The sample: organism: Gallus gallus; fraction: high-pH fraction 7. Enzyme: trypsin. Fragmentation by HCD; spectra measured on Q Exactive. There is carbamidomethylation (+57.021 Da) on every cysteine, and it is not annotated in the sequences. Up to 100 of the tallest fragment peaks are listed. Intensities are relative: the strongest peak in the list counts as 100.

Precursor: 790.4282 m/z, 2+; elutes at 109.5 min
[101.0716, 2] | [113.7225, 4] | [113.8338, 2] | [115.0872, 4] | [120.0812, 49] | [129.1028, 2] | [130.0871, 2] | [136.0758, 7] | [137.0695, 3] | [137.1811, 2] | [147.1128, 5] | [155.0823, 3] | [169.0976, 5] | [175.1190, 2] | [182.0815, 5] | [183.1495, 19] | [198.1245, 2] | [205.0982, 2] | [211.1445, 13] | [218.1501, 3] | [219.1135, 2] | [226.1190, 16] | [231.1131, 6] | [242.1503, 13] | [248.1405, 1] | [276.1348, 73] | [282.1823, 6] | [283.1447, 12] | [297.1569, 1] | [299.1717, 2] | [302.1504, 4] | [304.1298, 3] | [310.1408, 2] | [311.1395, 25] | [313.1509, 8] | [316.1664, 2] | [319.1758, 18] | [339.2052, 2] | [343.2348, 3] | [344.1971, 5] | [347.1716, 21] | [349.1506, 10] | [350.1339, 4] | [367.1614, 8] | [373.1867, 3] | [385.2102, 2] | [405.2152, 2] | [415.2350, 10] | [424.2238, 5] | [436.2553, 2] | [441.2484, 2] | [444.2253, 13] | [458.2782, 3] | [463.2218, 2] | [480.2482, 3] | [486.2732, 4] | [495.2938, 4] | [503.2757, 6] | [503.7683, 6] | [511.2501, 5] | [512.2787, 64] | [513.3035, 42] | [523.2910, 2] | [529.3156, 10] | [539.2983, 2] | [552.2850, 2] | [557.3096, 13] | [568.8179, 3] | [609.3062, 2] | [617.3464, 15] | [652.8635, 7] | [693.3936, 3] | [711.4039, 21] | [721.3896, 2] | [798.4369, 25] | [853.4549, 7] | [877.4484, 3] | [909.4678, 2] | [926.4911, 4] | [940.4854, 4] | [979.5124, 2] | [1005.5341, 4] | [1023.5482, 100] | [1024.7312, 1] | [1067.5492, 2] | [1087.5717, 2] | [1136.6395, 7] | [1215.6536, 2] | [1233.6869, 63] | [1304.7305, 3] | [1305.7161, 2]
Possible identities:
1. AGFAPLPQSPTPPTAK (prob. 0.99)
PTMs: none
Formula: C73H114N18O21
Calculated mass: 1578.8406 Da
Bonds covered: 10 of 15
From protein: AT-rich interaction domain 5A (ARID5A, A0A8V0Z7Z6)
Location: 450-465
Protein's organism: Gallus gallus
Residues whose order the peaks leave open: A1-F3, P10-T11, P12-T14
Fragment annotation: 101.0716 [a2], 120.0812 [imm F], 129.1028 [y1-18], 130.0871 [y1-17], 147.1128 [y1], 169.0976 [internal-AP], 183.1495 [internal-PL-28], 198.1245 [internal-PQ-28], 205.0982 [internal-GF], 211.1445 [internal-PL], 218.1501 [y2], 219.1135 [internal-FA], 226.1190 [internal-PQ], 248.1405 [a3], 276.1348 [b3], 282.1823 [internal-APL], 313.1509 [internal-PQS], 316.1664 [internal-FAP], 319.1758 [a4], 339.2052 [internal-LPQ], 347.1716 [b4], 373.1867 [internal-GFAP], 436.2553 [internal-PLPQ], 444.2253 [b5], 495.2938 [y5-18], 503.2757 [y10-18^2], 503.7683 [y10-17^2], 511.2501 [internal-PQSPT], 512.2787 [y10^2], 513.3035 [y5], 523.2910 [internal-PLPQS], 529.3156 [a6], 539.2983 [b6-18], 557.3096 [b6], 568.8179 [y11^2], 617.3464 [y12^2], 652.8635 [y13^2], 693.3936 [y7-18], 711.4039 [y7], 798.4369 [y8], 909.4678 [y9-17], 926.4911 [y9], 1005.5341 [y10-18], 1023.5482 [y10], 1067.5492 [b11], 1136.6395 [y11], 1233.6869 [y12], 1304.7305 [y13]